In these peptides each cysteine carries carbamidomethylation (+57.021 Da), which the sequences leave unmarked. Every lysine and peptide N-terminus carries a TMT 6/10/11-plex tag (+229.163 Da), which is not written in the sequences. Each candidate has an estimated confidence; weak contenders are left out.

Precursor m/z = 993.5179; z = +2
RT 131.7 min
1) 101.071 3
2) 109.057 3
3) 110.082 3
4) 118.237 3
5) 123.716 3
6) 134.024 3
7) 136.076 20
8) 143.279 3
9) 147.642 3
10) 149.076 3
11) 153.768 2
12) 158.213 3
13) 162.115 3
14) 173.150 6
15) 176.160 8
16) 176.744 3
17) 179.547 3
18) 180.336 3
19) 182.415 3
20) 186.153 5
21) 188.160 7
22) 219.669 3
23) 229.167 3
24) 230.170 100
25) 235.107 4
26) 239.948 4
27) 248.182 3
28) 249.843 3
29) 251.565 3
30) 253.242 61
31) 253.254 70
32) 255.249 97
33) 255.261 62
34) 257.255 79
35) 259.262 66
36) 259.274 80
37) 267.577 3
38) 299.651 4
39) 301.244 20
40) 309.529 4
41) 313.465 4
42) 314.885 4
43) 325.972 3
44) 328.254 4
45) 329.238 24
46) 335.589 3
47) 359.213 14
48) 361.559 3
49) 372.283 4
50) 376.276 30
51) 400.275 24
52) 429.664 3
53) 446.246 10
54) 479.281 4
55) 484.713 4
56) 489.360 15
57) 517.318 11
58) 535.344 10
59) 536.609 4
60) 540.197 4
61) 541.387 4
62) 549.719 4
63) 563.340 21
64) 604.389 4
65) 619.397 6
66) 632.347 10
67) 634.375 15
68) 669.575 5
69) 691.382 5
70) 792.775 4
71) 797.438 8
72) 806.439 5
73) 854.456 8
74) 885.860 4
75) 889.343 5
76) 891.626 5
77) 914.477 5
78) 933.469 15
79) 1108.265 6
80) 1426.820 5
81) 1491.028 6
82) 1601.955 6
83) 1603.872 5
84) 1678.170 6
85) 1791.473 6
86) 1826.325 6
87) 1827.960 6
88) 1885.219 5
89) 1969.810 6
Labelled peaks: [(136.076, "Y immonium"), (230.170, "tag ion"), (301.244, "a1"), (329.238, "b1"), (372.283, "a2"), (376.276, "y1"), (400.275, "b2"), (489.360, "y2"), (535.344, "a3"), (563.340, "b3"), (604.389, "y3"), (634.375, "b4"), (797.438, "b5"), (806.439, "y5"), (854.456, "b6")]
Proposed peptide: VAYAYGYYSDDLK (confidence 99%)
PTMs: only the fixed ones
Elemental formula: C88[13C]8H138N16[15N]2O27
Precursor mass error: +1.2 ppm
Bonds covered: 10 of 12
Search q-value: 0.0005
Protein match: Glutathione S-transferase 3, mitochondrial (MGAL_10B073118, A0A8B6FZP1)
Protein's organism: Mytilus galloprovincialis
Order not fixed by the main ion series: S9-D10

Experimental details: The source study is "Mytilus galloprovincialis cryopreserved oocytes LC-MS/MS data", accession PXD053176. Material from Mytilus galloprovincialis was analysed. Conditions of this sample: material: oocytes; multiplexed conditions: seawater control, DMSO 1.5 M, ethylene glycol 1.5 M, each cryoprotectant with flash freezing or monitored slow freezing; fraction: 4. The digesting enzyme was trypsin. Instrument of acquisition: LTQ Orbitrap Elite.